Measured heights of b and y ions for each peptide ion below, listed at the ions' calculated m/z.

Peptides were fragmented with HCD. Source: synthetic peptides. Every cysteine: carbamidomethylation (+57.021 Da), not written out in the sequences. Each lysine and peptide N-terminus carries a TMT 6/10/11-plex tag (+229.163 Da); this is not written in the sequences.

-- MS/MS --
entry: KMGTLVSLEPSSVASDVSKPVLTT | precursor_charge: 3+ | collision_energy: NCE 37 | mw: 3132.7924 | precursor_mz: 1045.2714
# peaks
221.113(3) = y2
294.218(2) = b1++
359.738(1) = b2++
438.772(17) = b4++
495.315(39) = b5++
530.318(8) = y5
544.849(53) = b6++
587.428(11) = b1
588.365(92) = b7++
644.907(35) = b8++
709.428(100) = b9++
718.469(7) = b2
757.954(7) = b10++
775.490(2) = b3
801.470(6) = b11++
844.987(4) = b12++
876.538(8) = b4
887.576(10) = y6
894.521(1) = b13++
930.039(2) = b14++
974.608(14) = y7
989.622(15) = b5
1031.069(2) = b16++
1073.677(6) = y8
1088.690(15) = b6
1175.722(16) = b7
1275.736(8) = y10
1288.806(11) = b8
1302.748(2) = b19++
1346.773(10) = y11
1417.849(23) = b9
1445.841(2) = y12
1716.958(2) = y15

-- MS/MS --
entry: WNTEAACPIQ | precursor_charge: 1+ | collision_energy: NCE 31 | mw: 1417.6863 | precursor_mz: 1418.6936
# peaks
147.076(5) = y1
260.160(4) = y2
357.213(18) = y3
416.250(27) = b1
517.244(15) = y4
530.292(26) = b2
631.340(22) = b3
760.383(88) = b4
831.420(91) = b5
902.457(97) = b6
1062.488(100) = b7
1159.540(5) = b8
1272.624(22) = b9

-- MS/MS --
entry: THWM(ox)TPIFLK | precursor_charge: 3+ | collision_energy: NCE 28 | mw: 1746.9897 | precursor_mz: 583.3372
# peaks
318.718(1) = y3++
327.682(17) = b3++
331.218(3) = b1
375.260(2) = y4++
376.276(53) = y1
401.199(48) = b4++
423.786(43) = y5++
451.723(47) = b5++
468.277(36) = b2
474.310(9) = y6++
489.360(62) = y2
500.250(9) = b6++
556.792(32) = b7++
630.326(9) = b8++
636.428(100) = y3
640.867(1) = y8++
654.356(10) = b3
686.868(1) = b9++
749.512(15) = y4
801.392(9) = b4
846.565(56) = y5
902.439(19) = b5
947.613(11) = y6

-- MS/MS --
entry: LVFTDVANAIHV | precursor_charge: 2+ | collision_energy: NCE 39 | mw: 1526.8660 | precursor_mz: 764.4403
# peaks
255.145(100) = y2
343.254(22) = b1
368.229(5) = y3
439.266(4) = y4
442.323(25) = b2
553.309(2) = y5
589.391(15) = b3
690.439(8) = b4
705.901(2) = b11++
723.415(1) = y7
805.466(80) = b5
904.534(31) = b6
975.571(31) = b7
1089.614(30) = b8
1160.651(37) = b9
1273.735(10) = b10

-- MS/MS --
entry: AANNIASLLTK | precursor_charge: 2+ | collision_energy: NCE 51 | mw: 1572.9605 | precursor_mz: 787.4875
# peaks
301.207(100) = b1
372.244(55) = b2
376.276(25) = y1
477.323(16) = y2
486.287(71) = b3
590.407(7) = y3
600.330(94) = b4
703.492(2) = y4
713.414(21) = b5
784.451(16) = b6
790.524(2) = y5
871.484(6) = b7

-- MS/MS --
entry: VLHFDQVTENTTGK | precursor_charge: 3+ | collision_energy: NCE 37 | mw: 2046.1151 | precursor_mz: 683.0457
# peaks
290.194(34) = b3++
329.239(16) = b1
363.729(10) = b4++
376.276(12) = y1
421.242(100) = b5++
433.297(42) = y2
442.323(40) = b2
485.271(73) = b6++
534.345(35) = y3
534.806(10) = b7++
579.382(37) = b3
585.329(2) = b8++
635.393(17) = y4
649.851(2) = b9++
726.450(6) = b4
749.435(16) = y5
841.477(18) = b5
878.478(8) = y6
969.536(6) = b6
979.526(11) = y7
1068.604(2) = b7
1078.594(1) = y8